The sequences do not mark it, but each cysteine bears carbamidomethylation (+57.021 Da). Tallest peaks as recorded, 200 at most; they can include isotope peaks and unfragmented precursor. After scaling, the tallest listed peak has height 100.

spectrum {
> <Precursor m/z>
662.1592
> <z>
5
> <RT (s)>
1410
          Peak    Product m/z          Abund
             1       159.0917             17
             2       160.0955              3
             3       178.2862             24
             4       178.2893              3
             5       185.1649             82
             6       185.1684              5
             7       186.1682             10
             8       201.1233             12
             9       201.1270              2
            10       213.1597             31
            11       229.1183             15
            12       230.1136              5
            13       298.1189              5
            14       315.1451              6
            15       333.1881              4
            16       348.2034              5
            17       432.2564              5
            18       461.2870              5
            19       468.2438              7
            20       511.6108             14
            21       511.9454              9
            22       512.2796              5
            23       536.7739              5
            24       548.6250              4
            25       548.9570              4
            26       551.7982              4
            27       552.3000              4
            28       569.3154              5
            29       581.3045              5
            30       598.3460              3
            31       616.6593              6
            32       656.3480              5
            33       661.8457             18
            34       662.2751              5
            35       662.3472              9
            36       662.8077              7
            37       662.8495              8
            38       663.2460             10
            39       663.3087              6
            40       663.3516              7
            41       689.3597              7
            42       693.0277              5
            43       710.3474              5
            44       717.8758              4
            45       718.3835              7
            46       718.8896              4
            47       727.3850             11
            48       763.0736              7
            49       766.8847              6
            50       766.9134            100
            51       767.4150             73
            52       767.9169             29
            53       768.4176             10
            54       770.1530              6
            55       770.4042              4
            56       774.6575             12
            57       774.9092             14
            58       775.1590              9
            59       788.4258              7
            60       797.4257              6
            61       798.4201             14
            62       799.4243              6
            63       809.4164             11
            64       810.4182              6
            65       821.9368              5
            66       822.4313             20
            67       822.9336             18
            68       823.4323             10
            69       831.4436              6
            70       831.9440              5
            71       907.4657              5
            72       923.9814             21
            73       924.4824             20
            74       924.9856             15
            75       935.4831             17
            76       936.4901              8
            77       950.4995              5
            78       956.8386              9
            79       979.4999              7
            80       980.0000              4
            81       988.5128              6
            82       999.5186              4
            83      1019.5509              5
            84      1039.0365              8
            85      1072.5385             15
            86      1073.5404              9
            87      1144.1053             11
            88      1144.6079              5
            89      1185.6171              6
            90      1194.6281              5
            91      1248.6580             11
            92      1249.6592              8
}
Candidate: VIVELQTHTPLTQWQPLHIHHAASHVTGR (prob. 90%)
Chemical formula: C149H232N46O40 | Explained intensity: 67% | Source protein: Selenocysteine-specific elongation factor (selB, P14081) | Order not shown by the fragments: V1-I2, V3-Q13, W14-Q15, L17-H18, T27-R29
Marked peaks: y3 333.1881, y4 432.2564, y5 569.3154, y6 656.3480, y7 727.3850, y8 798.4201, y9 935.4831, y9²⁺ 468.2438, y10 1072.5385, y10²⁺ 536.7739, y11 1185.6171, y13²⁺ 718.3835, y14²⁺ 766.9134, y14³⁺ 511.6108, y16²⁺ 923.9814, b2 213.1597, y15-H2O²⁺ 821.9368, y15-NH3²⁺ 822.4313, y17-NH3²⁺ 979.4999, a2 185.1649, internal-VT 201.1233, internal-VE 229.1183, internal-QT 230.1136, internal-QW 315.1451, internal-PLH 348.2034, internal-PLHI 461.2870, internal-PLHIH 598.3460, immonium W 159.0917, immonium W 13C 160.0955, a2 13C 186.1682, y14³⁺ 13C 511.9454, y14³⁺ 13C2 512.2796, y13²⁺ 13C 718.8896, y14²⁺ 13C 767.4150, y14²⁺ 13C2 767.9169, y14²⁺ 13C3 768.4176, y8 13C 799.4243, y15-NH3²⁺ 13C 822.9336, y15-NH3²⁺ 13C2 823.4323, y16²⁺ 13C 924.4824, y16²⁺ 13C2 924.9856, y9 13C 936.4901, y17-NH3²⁺ 13C 980.0000, y10 13C 1073.5404

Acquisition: The sample originates from Escherichia coli. The digesting enzyme was trypsin. The measurements were made on Orbitrap Fusion Lumos.